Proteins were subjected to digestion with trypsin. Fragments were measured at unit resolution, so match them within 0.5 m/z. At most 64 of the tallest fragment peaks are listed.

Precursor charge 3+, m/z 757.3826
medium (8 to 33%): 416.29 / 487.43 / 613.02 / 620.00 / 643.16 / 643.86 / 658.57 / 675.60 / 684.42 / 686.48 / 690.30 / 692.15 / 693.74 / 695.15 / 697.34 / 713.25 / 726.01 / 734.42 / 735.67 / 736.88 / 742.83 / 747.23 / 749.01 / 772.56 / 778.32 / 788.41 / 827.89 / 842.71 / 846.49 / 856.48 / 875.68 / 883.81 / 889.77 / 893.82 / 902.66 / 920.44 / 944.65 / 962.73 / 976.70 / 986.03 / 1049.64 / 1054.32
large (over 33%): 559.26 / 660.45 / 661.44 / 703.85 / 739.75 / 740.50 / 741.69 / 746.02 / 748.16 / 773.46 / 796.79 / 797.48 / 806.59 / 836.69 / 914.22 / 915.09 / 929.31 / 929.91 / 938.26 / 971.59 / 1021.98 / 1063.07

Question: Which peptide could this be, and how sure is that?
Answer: DLTYSVVNNTNFEITGNQLK (99%)

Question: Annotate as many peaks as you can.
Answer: {"559.26": "y5", "660.45": "y6", "773.46": "y7", "902.66": "y8", "1049.64": "y9", "889.77": "y16++", "1021.98": "y18++", "778.32": "b7", "856.48": "b15++", "740.50": "b13-H2O++", "796.79": "y14++ or b14-H2O++"}

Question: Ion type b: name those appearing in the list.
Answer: b7 and b15.

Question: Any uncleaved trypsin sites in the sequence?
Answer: No missed cleavages.

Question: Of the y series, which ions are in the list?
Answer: y5, y6, y7, y8, y9, y16 and y18.